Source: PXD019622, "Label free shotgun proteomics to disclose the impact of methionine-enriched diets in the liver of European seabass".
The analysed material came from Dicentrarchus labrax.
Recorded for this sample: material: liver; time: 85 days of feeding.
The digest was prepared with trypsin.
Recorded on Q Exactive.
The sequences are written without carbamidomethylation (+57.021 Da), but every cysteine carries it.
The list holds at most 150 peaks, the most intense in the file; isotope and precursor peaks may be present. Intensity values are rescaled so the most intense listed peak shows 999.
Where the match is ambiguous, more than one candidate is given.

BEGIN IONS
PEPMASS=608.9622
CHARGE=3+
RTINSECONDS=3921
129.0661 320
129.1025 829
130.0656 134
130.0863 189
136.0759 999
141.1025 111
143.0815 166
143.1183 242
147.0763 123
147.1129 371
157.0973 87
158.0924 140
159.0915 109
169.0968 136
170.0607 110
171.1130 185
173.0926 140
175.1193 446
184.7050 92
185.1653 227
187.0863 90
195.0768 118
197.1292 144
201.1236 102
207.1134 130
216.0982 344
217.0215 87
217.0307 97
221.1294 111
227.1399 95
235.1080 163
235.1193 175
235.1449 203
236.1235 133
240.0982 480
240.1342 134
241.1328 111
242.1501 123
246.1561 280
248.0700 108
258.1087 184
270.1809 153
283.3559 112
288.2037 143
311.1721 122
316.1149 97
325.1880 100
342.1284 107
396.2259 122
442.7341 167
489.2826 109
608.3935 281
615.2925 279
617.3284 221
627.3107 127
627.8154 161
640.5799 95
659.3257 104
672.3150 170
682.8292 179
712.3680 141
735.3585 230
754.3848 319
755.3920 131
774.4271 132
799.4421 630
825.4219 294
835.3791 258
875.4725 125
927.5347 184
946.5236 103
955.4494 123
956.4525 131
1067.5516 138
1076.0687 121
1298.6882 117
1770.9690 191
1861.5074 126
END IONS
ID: EQVSQGEELAHEIEAR
Reliability: secure
Theoretical neutral mass: 1823.8650 Da; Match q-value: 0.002; Species: Dicentrarchus labrax; Order taken from the database: E1-Q2, V3-Q5, G6-E7, E8-L9, E12-E14
Peak identities: 175.1193 -> y1+, 246.1561 -> y2+, 617.3284 -> y5+, 754.3848 -> y6+, 825.4219 -> y7+, 1067.5516 -> y9+, 627.3107 -> y11++, 258.1087 -> b2+, 158.0924 -> y1-NH3+, 682.8292 -> y12-NH3++, 240.0982 -> b2-H2O+, 627.8154 -> y11++ isotope, 755.3920 -> y6+ isotope